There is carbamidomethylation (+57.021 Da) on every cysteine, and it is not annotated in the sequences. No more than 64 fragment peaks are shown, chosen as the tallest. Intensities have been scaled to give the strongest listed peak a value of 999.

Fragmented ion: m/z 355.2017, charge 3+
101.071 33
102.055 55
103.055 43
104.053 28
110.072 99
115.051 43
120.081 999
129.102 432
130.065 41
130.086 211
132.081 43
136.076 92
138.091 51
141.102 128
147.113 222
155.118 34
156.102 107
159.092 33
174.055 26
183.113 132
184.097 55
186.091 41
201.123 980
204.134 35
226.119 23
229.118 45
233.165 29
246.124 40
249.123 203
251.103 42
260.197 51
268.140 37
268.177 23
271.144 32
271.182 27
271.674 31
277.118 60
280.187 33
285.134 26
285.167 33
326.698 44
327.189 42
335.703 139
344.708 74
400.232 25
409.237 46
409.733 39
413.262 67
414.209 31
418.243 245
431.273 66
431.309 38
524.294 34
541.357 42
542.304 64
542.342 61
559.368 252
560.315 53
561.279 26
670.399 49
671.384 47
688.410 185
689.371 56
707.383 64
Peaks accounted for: F immonium = 120.081, a(2) = 201.123, y(1)-18 = 129.102, y(4) = 559.368, y(6)^2 = 418.243, y(1) = 147.113, y(1)-17 = 130.086, int(FE-28) = 249.123, y(5) = 688.410, y(5)-18^2 = 335.703, y(5)^2 = 344.708, int(QRK) = 413.262, int(EQRK) = 542.304, y(4)-17 = 542.342, int(FE) = 277.118, E immonium = 102.055, y(5)-18 = 670.399, y(5)-17 = 671.384, y(6)-18^2 = 409.237, b(2) = 229.118, y(4)-18 = 541.357, y(6)-17^2 = 409.733, y(3) = 431.309, y(4)^2 = 280.187, Q immonium = 101.071, int(QR) = 285.167, int(EQR) = 414.209, y(4)-17^2 = 271.674, int(FEQR) = 561.279
Possible peptides: {"DLFEQRKK": "99%"}
Modifications: none
Calculated mass: 1062.5822 Da
Intensity explained: 73%
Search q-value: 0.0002
Protein match: Epidermal growth factor receptor kinase substrate 8-like protein 2 (Eps8l2, Q99K30)
Location: 31-38
Protein's organism: Mus musculus
Observed mass: 1062.583 Da
Stretches of unproven order: D1-L2, R6-K7

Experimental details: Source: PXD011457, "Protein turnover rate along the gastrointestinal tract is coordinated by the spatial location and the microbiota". Species sampled: Mus musculus. The sample: fraction: SAX fraction pH 11. Protease for the digest: trypsin. Peptides were fragmented with HCD.